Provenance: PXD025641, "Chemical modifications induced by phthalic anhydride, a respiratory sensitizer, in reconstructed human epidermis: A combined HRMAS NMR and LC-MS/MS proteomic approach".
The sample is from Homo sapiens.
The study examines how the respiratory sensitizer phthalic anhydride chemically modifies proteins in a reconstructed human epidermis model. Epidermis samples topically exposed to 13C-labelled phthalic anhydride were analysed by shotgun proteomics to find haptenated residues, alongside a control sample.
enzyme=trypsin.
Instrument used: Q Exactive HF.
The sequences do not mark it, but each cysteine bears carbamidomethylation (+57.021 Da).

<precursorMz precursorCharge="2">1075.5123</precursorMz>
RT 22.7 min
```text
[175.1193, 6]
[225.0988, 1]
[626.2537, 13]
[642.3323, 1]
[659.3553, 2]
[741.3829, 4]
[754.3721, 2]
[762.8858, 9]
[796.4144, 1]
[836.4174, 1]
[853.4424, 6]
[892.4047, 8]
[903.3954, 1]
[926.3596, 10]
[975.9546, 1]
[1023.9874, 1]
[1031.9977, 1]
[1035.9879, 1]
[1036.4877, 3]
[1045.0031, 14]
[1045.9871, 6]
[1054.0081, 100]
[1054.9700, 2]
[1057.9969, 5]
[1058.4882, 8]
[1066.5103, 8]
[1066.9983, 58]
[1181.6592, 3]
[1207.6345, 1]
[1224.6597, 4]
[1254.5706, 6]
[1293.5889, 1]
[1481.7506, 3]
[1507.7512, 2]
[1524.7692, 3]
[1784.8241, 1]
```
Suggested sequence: HSASQDGQDTIR(cit)GHPGSSRR (about even)
Precursor neutral mass: 2149.010 Da
Peak labels: {"175.1193": "y1", "659.3553": "y6", "796.4144": "y7", "853.4424": "y8", "1224.6597": "y11", "1524.7692": "y14", "762.8858": "y14 2+", "225.0988": "b2", "626.2537": "b6", "926.3596": "b9", "642.3323": "y6-NH3", "836.4174": "y8-NH3", "1207.6345": "y11-NH3", "1507.7512": "y14-NH3", "754.3721": "y14-NH3 2+", "1066.5103": "precursor-H2O 2+", "1066.9983": "precursor-NH3 2+"}